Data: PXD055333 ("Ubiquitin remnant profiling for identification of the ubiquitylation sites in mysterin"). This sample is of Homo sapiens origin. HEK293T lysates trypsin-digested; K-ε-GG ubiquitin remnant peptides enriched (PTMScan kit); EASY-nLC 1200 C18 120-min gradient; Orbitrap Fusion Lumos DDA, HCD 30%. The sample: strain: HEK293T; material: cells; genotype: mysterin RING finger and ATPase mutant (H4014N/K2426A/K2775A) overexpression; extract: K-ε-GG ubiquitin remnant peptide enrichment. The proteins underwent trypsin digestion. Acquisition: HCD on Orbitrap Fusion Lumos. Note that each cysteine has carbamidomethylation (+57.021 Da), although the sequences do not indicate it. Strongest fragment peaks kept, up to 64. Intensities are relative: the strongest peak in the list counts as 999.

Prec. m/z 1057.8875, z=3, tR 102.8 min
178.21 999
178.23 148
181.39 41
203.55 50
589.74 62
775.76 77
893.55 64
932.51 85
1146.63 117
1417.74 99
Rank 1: SSLGPVGLDK(gg)MLVDDIGDVTITNDGATILK
Match confidence: uncertain
Neutral mass: 3170.641 Da
Peak assignments: 1146.63 y11; 1417.74 y14; 932.51 y9